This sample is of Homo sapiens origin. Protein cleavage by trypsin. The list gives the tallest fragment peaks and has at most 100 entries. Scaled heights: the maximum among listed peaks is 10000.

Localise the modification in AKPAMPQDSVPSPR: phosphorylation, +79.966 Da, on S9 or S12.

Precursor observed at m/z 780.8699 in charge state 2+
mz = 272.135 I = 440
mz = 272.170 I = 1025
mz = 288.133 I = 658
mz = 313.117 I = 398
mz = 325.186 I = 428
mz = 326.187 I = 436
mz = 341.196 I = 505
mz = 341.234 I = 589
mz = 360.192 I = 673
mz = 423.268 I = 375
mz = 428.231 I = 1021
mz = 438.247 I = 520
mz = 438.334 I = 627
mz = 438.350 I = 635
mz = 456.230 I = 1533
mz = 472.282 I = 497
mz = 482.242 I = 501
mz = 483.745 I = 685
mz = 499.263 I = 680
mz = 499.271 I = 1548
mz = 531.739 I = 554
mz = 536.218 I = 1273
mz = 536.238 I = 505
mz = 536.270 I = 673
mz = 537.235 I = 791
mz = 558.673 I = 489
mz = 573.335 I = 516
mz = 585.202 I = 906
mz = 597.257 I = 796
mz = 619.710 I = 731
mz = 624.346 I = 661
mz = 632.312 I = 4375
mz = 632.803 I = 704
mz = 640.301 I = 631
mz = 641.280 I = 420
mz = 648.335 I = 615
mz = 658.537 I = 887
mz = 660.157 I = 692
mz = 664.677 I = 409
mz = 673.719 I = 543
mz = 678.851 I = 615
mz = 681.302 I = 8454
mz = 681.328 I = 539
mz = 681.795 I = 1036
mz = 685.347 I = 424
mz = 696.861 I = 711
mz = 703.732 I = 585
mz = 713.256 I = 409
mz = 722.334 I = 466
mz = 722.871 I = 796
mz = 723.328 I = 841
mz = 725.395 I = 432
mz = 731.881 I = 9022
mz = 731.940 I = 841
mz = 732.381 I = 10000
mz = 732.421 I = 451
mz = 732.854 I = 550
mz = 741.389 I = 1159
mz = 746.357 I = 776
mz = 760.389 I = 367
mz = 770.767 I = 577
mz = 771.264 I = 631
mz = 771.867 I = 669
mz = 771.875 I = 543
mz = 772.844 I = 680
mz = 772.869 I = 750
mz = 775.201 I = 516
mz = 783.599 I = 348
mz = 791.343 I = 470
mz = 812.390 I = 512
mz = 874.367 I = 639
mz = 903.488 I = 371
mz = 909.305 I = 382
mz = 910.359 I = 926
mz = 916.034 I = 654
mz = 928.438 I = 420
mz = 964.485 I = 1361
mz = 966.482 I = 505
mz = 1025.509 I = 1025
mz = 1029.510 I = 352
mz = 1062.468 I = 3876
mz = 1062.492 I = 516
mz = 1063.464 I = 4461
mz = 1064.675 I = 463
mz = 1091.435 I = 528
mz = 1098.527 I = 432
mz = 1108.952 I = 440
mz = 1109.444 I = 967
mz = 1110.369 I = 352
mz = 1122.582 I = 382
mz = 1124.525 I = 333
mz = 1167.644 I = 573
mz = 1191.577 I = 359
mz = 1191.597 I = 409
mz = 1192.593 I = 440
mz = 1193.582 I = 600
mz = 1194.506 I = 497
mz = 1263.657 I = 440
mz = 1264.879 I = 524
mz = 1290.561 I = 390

Localization to S12 is in line with y4 at 536.218, b10 at 1025.509 and b11 at 1122.582; localization to S9 is not. The modification is assigned to S12: AKPAMPQDSVPS(+79.97)PR.

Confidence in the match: very strong, 99%
Labelled peaks: y2 (272.170) | y3-H3PO4 (341.196) | internal KPAM (428.231) | y4-H3PO4 (438.247) | b5-NH3 (482.242) | b5 (499.271) | y9++ (531.739) | y4 (536.218) | y10++ (597.257) | y6-H3PO4 (624.346) | y12-H3PO4++ (632.312) | y12++ (681.302) | y6 (722.334) | p-H3PO4++ (731.881) | p-H3PO4++ M+1 (732.381) | p-H2O++ (771.867) | y9-H3PO4 (964.485) | b10 (1025.509) | y9 (1062.468) | y9 M+1 (1063.464) | b11 (1122.582) | b12-H3PO4 (1191.577)